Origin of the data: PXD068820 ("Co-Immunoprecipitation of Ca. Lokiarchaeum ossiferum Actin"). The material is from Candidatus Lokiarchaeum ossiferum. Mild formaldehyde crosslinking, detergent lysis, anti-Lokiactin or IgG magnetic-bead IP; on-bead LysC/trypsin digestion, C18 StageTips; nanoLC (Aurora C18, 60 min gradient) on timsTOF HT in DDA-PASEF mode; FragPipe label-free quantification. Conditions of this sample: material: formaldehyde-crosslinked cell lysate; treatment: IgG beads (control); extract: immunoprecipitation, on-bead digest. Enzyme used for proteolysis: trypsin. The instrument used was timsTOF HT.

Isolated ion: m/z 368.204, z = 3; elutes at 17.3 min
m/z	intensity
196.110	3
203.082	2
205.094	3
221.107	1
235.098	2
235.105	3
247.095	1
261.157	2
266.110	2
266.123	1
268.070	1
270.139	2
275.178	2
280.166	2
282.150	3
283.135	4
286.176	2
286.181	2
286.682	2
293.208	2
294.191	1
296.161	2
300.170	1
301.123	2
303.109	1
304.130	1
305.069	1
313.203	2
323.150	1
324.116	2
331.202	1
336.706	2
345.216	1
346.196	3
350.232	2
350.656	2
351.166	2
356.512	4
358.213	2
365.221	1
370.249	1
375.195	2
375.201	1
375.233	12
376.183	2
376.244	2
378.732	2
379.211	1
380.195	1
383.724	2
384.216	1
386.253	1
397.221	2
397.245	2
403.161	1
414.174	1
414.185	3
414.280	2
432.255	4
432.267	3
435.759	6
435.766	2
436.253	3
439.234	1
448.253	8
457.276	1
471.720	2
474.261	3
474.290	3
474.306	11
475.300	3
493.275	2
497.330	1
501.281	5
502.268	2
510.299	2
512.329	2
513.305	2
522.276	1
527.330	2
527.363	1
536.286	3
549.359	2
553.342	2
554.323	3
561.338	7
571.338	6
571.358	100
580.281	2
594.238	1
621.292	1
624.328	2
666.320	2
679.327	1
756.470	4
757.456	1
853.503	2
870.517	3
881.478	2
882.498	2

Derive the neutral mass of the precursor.
Computed: 1101.590 Da. Method: (m/z − 1.00728) × 3.

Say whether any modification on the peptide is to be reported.
No, none.

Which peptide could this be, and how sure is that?
TMNGKPVTVR, probability 99%

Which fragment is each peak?
571.358 is y5, 375.233 is y3, 474.306 is y4, 435.759 is y8^2, 501.281 is y9^2, 756.470 is y7, 870.517 is y8, 554.323 is y5-NH3, 350.232 is y6^2, 397.245 is int. PVTV, 358.213 is y3-NH3, 853.503 is y8-NH3, 553.342 is y5-H2O, 397.221 is int. NGKP, 286.181 is y5^2, 457.276 is y4-NH3

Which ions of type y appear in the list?
y3, y4, y5, y6, y7, y8 and y9.